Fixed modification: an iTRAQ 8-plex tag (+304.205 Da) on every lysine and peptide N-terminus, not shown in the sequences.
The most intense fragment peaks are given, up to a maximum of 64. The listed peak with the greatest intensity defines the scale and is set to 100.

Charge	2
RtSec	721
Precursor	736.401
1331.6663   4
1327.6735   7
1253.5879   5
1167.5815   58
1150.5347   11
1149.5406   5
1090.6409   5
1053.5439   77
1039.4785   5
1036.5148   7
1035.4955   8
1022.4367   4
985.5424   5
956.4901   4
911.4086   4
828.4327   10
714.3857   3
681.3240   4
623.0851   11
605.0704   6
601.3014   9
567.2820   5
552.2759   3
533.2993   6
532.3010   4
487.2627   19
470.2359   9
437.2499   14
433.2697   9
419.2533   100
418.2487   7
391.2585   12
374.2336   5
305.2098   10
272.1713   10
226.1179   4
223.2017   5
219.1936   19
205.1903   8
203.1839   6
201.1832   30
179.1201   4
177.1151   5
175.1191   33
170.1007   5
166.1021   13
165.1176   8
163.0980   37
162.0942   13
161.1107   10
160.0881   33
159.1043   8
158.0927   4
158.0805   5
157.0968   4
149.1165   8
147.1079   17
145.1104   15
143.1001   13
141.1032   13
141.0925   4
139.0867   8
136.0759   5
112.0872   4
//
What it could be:
- NPQNLNPSQR, firm
Modified residues: only the fixed ones | Calculated mass: 1470.7846 Da | Precursor neutral mass: 1470.787 Da | Order not fixed by the main ion series: P7-Q9
Identified fragments: 112.0872 = immonium R-NH3, 158.0927 = y(1)-NH3, 175.1191 = y(1), 391.2585 = a(1), 419.2533 = b(1), 470.2359 = y(4)-NH3, 487.2627 = y(4), 601.3014 = y(5), 714.3857 = y(6), 828.4327 = y(7), 956.4901 = y(8), 985.5424 = b(6), 1036.5148 = y(9)-NH3, 1053.5439 = y(9)
Likely also present: QQTEEDVYR, 2+, precursor 736.37. Ions: 437.2499 = y(3), 552.2759 = y(4), 681.3240 = y(5), 911.4086 = y(7), 1035.4955 = b(6)

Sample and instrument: The sample originates from Acanthochromis polyacanthus. Enzyme: trypsin. Acquired on Q Exactive HF.